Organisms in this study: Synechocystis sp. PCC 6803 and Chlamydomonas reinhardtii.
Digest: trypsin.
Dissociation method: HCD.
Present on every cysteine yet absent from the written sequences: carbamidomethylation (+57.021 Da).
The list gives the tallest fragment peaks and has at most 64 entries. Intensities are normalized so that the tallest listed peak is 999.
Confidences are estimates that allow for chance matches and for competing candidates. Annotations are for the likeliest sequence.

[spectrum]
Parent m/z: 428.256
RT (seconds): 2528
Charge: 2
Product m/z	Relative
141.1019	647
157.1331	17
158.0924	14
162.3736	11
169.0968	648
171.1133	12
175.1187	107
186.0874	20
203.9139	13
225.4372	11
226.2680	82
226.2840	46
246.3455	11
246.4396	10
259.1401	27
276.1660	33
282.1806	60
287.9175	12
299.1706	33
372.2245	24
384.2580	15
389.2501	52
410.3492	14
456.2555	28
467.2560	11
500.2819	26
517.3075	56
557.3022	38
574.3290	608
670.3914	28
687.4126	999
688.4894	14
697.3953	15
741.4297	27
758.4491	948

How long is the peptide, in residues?
Its length is 8 residues.

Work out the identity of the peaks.
175.1187,y1+
276.1660,y2+
389.2501,y3+
517.3075,y4+
574.3290,y5+
687.4126,y6+
758.4491,y7+
169.0968,b2+
282.1806,b3+
467.2560,b5+
158.0924,y1-NH3+
259.1401,y2-NH3+
372.2245,y3-NH3+
500.2819,y4-NH3+
557.3022,y5-NH3+
670.3914,y6-NH3+
741.4297,y7-NH3+
141.1019,a2+
171.1133,internal LG
186.0874,internal GQ
299.1706,internal LGQ

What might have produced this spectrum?
1. PALGQLTR (confidence 99%)

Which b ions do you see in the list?
b2, b3 and b5.

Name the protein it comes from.
Large ribosomal subunit protein uL2c (rpl2, Q8HTL2, Chlamydomonas reinhardtii), residues 255 to 262.

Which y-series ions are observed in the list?
y1, y2, y3, y4, y5, y6 and y7.

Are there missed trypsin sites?
No.